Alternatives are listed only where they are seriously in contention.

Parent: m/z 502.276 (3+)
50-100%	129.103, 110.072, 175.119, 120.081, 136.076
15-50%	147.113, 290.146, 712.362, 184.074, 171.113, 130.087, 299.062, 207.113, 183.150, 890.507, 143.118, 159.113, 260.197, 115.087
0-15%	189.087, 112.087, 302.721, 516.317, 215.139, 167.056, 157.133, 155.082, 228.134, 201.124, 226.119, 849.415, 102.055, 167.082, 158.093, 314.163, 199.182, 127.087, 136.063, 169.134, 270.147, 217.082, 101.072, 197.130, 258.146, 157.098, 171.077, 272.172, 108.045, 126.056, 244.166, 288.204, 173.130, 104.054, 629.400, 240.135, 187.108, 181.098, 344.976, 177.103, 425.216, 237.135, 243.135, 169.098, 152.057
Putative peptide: LGVTSVVHPIPDDR, probability 0.90
Modifications: none
Chemical formula: C66H109N19O21
Calculated monoisotopic mass: 1503.8045 Da
Intensity explained: 32%
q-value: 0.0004
Source protein: HMG box domain-containing protein (NCU02695, Q7SH34)
Position in protein: 237-250
Order taken from the database: L1-G2, V3-V7, I10-D12
Peak annotations:
110.072 → H immonium
112.087 → R-NH3 immonium
143.118 → a(2)
158.093 → y(1)-NH3
171.113 → b(2)
175.119 → y(1)
240.135 → int. GVT-H2O
258.146 → int. GVT
290.146 → y(2)
425.216 → y(7)²⁺
712.362 → y(6)
849.415 → y(7)
890.507 → b(9)

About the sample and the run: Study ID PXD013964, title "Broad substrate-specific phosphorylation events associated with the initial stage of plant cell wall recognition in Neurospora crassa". Sample organism: Neurospora crassa. The proteins underwent trypsin digestion. Spectra were acquired on Q Exactive.